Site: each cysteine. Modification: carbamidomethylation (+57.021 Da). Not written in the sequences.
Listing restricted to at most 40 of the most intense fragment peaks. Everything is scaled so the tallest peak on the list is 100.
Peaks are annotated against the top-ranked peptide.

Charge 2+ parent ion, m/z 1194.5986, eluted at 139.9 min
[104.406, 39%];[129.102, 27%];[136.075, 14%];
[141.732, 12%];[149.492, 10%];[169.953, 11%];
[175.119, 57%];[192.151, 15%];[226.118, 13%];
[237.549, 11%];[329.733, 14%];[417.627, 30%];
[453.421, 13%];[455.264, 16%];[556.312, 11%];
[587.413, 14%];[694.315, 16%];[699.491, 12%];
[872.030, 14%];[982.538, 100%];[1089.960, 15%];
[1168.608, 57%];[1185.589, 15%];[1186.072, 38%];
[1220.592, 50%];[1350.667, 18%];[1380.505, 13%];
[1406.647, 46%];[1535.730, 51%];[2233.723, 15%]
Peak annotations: Imm-Y (136.075) | y(1) (175.119) | internal PQ (226.118) | b(6) (694.315) | y(9) (982.538) | y(11) (1168.608) | p-H2O^2 (1185.589) | p-NH3^2 (1186.072) | b(11) (1220.592) | b(13) (1406.647)
Rank 1: RGSTYELQVADADGQNPQVALR, weak, 60%
Neutral mass: 2387.183 Da

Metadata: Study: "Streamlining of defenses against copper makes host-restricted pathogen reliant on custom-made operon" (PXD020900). The sample comes from Bordetella bronchiseptica. Experimental condition: material: cells; medium: Stainer-Scholte medium. The sample was digested using trypsin. The instrument was Q Exactive.